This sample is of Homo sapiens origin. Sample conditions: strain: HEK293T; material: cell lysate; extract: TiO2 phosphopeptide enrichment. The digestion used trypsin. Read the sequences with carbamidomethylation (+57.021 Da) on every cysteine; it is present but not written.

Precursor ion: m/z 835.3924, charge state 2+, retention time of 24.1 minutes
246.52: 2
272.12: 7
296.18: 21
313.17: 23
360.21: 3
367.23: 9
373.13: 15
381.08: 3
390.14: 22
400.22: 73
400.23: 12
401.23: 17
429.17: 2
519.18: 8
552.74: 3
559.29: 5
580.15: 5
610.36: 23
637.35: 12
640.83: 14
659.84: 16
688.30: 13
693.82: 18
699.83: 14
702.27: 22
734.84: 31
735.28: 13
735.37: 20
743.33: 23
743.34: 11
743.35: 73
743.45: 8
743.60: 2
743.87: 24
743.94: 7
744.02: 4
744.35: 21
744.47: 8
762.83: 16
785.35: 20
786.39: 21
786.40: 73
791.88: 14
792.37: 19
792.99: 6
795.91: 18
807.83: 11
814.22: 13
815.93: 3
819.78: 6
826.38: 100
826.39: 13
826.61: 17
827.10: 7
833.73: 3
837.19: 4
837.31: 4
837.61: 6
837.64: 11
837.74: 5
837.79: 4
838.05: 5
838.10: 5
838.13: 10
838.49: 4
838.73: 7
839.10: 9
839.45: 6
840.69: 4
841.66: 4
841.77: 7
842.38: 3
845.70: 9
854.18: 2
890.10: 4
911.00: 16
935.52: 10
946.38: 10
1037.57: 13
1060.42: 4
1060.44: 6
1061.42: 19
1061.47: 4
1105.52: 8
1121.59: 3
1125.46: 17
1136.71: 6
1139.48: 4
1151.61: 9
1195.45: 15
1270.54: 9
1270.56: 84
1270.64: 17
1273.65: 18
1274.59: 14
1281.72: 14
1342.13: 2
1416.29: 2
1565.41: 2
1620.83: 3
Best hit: SPSKPLPEVTDEY[Phospho]K
Estimated confidence: 0.99
Calculated monoisotopic mass: 1668.7648 Da
Mass error: +3.3 ppm
Bond coverage: 8 of 13
Protein's organism: Homo sapiens
Neutral mass: 1668.770 Da
Order not fixed by the main ion series: P5-L6, P7-V9, T10-D11, Y13-K14
Explained peaks:
- prec-H2O²⁺, 826.38
- y10, 1270.56
- b4, 400.22
- prec-H3PO4²⁺, 786.40
- y12-NH3²⁺, 734.84
- b6, 610.36
- y2, 390.14
- b12²⁺, 640.83
- y13²⁺, 791.88
- y11²⁺, 699.83
- int PLPEVT, 637.35
- y12²⁺, 743.34
- b9, 935.52
- b11, 1151.61
- y3, 519.18
- b3, 272.12
- y8, 1060.42